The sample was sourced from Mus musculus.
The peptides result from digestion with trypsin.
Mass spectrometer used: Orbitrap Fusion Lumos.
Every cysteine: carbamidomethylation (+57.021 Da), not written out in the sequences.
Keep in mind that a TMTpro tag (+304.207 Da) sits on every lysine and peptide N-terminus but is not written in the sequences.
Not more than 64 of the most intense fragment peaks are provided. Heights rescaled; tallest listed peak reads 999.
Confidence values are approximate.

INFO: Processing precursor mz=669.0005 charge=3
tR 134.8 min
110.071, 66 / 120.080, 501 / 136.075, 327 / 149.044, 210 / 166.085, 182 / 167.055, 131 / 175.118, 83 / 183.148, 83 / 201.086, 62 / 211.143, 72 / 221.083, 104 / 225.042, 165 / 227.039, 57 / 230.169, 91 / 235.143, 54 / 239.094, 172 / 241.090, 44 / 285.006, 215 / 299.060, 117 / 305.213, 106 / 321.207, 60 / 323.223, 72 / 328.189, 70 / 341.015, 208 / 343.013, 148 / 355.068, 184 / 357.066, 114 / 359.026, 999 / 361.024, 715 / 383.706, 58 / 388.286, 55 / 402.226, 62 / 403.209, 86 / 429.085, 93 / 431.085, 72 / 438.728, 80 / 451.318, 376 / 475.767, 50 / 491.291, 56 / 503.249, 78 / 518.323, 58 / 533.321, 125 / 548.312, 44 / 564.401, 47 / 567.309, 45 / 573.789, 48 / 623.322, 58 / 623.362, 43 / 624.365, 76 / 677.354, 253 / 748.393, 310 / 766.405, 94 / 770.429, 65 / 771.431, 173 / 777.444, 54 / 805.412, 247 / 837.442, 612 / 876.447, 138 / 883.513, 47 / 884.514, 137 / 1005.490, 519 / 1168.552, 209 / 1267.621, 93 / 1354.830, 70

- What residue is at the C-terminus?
  Phenylalanine (F)

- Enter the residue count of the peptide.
  A total of 16 residues.

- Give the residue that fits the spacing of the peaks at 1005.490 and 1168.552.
  The observed gap, 163.062, agrees with the residue mass of tyrosine (Y), 163.063.

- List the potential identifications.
  WGEAGAEYVVESTGVF
Confidence in the match: very high

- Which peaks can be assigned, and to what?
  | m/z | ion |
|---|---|
| 1005.49 | b7+ |
| 120.08 | immonium F |
| 136.08 | immonium Y |
| 748.39 | b4+ |
| 677.35 | b3+ |
| 805.41 | b5+ |
| 1168.55 | b8+ |
| 166.09 | y1+ |
| 876.45 | b6+ |
| 305.21 | intact tag |
| 1267.62 | b9+ |
| 491.29 | b1+ |
| 548.31 | b2+ |

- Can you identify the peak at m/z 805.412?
  Peak at m/z 805.412, assigned b5+: the first 5 residues (WGEAG), charge 1+.